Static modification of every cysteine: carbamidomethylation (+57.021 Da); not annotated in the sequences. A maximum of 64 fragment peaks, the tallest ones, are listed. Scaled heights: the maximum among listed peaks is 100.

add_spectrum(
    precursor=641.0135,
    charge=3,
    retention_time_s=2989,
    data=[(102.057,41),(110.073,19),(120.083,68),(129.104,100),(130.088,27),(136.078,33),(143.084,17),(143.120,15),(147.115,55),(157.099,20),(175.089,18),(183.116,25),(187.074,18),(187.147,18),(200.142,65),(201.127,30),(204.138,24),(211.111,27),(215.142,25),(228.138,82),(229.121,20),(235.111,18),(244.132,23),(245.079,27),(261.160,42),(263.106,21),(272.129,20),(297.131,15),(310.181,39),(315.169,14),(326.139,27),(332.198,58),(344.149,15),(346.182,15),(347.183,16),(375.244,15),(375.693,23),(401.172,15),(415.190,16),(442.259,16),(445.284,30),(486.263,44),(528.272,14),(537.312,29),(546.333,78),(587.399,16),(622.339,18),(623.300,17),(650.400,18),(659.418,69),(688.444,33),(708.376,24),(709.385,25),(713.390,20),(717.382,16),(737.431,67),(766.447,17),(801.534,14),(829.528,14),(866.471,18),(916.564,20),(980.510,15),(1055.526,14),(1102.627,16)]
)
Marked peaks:
| m/z | ion |
|---|---|
| 147.115 | y(1) +K |
| 310.181 | y(2) +Y |
| 537.312 | y(4) +NL |
| 650.400 | y(5) +I |
| 737.431 | y(6) +S |
| 866.471 | y(7) +E |
| 980.510 | y(8) +N |
| 228.138 | b(2) +IN |
| 713.390 | b(6) |
| 528.272 | b(9)++ +LN(deam)N |
| 129.104 | y(1)-H2O |
| 130.088 | y(1)-NH3 |
| 211.111 | b(2)-NH3 |
| 200.142 | a(2) |
| 315.169 | SIN internal |
| 486.263 | LKDE internal |
| 102.057 | immonium E |
| 136.078 | immonium Y |
Shortlist: {"INLKDELN(deam)NESINLYK": "fair, 70%", "INLKDELNNESINLYK selected as M+1": "speculative, 20%", "INLKDELNN(deam)ESINLYK": "speculative, 5%"}
Precursor neutral mass: 1920.019 Da

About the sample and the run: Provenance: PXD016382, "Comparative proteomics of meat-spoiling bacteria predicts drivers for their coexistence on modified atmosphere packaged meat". The sample: material: bacterial cells; medium: meat simulation medium; time: exponential growth phase. The proteins had been digested by trypsin. Recorded with HCD fragmentation (instrument: Q Exactive HF-X).